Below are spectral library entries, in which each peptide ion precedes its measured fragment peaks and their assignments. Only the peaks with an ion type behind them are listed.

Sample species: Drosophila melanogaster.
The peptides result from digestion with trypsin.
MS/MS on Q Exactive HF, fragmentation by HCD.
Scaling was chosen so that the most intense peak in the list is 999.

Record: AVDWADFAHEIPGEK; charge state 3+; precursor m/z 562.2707
    102.055 [80] "E immonium"
    110.072 [286] "H immonium"
    120.081 [777] "F immonium"
    129.102 [315] "y1-H2O"
    130.086 [158] "y1-NH3"
    143.118 [999] "a2"
    147.113 [203] "y1"
    155.082 [64] "PG internal"
    159.092 [260] "W immonium"
    171.113 [270] "b2"
    258.145 [69] "a3"
    267.110 [54] "HE internal"
    274.119 [310] "DW-CO internal"
    286.141 [71] "b3"
    302.112 [203] "DW internal"
    333.178 [82] "y3"
    334.140 [47] "ADF internal"
    338.147 [61] "AHE internal"
    362.185 [46] "HEI-H2O internal"
    373.151 [47] "DWA internal"
    380.191 [62] "HEI internal"
    405.212 [85] "y7++"
    430.230 [550] "y4"
    451.231 [48] "AHEI internal"
    543.317 [63] "y5"
    598.296 [46] "y11-H2O++"
    607.298 [63] "y11++"
    809.413 [102] "y7"
    880.453 [66] "y8"
    1142.539 [50] "y10"
    1213.573 [48] "y11"
Probability correct: 99%

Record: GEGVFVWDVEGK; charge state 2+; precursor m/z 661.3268
    102.055 [109] "E immonium"
    120.081 [999] "F immonium"
    129.102 [646] "y1-H2O"
    130.086 [87] "y1-NH3"
    147.113 [128] "y1"
    157.097 [109] "GV internal"
    159.077 [200] "a2"
    159.092 [232] "W immonium"
    186.124 [57] "y2-H2O"
    187.072 [323] "b2"
    204.134 [173] "y2"
    216.098 [48] "a3"
    219.149 [124] "VF-CO internal"
    226.083 [50] "b3-H2O"
    244.093 [437] "b3"
    247.144 [108] "VF internal"
    258.162 [118] "VW-CO internal"
    286.156 [56] "VW internal"
    302.114 [120] "WD internal"
    304.165 [75] "GVF internal"
    315.166 [353] "y3-H2O"
    333.177 [137] "y3"
    343.161 [57] "b4"
    401.181 [127] "VWD internal"
    432.246 [159] "y4"
    530.223 [55] "WDVE internal"
    547.270 [131] "y5"
    548.251 [111] "FVWD internal"
    733.352 [317] "y6"
    832.420 [131] "y7"
    979.489 [237] "y8"
    1135.587 [49] "y10"
Probability correct: 99%